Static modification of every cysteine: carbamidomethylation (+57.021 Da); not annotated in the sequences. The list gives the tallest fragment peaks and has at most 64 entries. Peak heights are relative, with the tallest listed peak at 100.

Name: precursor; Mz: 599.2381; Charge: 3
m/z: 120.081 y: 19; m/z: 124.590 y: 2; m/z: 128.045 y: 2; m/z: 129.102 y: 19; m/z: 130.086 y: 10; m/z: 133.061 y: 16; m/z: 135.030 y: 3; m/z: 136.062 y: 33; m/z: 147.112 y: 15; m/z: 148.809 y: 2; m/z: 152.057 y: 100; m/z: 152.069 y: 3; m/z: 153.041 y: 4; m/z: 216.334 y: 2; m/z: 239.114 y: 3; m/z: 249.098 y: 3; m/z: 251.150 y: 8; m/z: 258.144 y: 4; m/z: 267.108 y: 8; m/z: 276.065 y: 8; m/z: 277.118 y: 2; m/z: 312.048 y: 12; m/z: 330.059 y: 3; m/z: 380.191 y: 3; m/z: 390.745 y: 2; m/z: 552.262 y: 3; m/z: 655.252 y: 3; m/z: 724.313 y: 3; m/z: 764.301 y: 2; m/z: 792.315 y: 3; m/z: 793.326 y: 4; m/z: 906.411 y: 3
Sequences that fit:
1. DCLHEHLS[+79.9663]GDEFEK: 0.99
Modified residues: phosphorylation on S8
Calculated mass: 1794.6920 Da
Error: +0.2 ppm
Matched intensity: 32%
Cleavages seen: 6 of 13
Protein: Transcription factor E2F8 (E2f8, Q58FA4)
Residues: 95-108
Species: Mus musculus
Neutral mass: 1794.692 Da
Fragment annotation: 120.081 is immonium F, 129.102 is y1-H2O, 130.086 is y1-NH3, 147.112 is y1, 258.144 is y2-H2O, 276.065 is b2, 380.191 is int(LHE), 552.262 is y4, 655.252 is b5, 724.313 is y6, 792.315 is b6, 793.326 is y7-H3PO4, 906.411 is y8-H3PO4

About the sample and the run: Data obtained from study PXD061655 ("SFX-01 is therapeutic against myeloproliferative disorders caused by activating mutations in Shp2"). The sample was obtained from Mus musculus. Digestion enzyme: trypsin. Tandem mass spectra were obtained on Q Exactive.